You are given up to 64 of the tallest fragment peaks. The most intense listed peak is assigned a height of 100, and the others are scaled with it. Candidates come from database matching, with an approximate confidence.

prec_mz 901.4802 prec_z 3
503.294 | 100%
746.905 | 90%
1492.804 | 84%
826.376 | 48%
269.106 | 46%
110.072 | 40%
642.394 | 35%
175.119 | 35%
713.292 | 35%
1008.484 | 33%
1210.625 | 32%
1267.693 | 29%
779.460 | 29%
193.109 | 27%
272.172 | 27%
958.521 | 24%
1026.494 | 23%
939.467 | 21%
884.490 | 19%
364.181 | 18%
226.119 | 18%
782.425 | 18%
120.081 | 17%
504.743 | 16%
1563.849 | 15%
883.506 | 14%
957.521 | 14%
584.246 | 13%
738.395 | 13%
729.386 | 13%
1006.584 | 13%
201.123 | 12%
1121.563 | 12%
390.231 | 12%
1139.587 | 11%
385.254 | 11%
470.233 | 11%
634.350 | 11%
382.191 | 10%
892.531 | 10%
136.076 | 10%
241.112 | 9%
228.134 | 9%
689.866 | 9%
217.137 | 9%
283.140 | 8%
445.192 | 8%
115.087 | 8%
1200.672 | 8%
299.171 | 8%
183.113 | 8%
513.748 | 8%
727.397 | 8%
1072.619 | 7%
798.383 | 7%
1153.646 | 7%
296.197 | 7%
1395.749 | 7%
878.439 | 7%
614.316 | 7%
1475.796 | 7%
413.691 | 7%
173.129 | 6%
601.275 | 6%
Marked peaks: 746.905 (y14++), 1492.804 (y14+), 826.376 (b7+), 269.106 (b2+), 110.072 (H immonium), 642.394 (y6+), 175.119 (y1+), 713.292 (b6+), 1008.484 (b9-H2O+), 1210.625 (b11+), 1267.693 (y12+), 779.460 (y7+), 272.172 (y2+), 1026.494 (b9+), 939.467 (b8+), 364.181 (b3-H2O+), 226.119 (internal PQ), 782.425 (y15++), 120.081 (F immonium), 504.743 (b9-H2O++), 1563.849 (y15+), 584.246 (b5+), 738.395 (y14-NH3++), 1006.584 (y9+), 201.123 (internal LS), 1121.563 (b10-H2O+), 390.231 (y7++), 1139.587 (b10+), 385.254 (y3+), 470.233 (b8++), 634.350 (y12++), 382.191 (b3+), 892.531 (y8+), 241.112 (a2+), 228.134 (internal NL), 689.866 (y13-NH3++), 283.140 (internal PQG), 445.192 (internal LSDE), 183.113 (internal LS-H2O), 513.748 (b9++), 798.383 (a7+), 1153.646 (y10+), 1395.749 (y13+), 1475.796 (y14-NH3+), 413.691 (b7++), 173.129 (internal LS-CO), 601.275 (internal PQGGFN)
Interpretation: HMLSDEILSLAPQGGFNLHGSLLPR
Confidence in the match: very high, 99%
Modified residues: none
Elemental formula: C120H192N34O35S
Error: +6.6 ppm
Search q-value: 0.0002
Observed mass: 2701.419 Da
Residues whose order the peaks leave open: H1-M2, S4-D5, G20-L22

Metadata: The enzyme used for digestion was trypsin. The mass spectrometer was Q Exactive.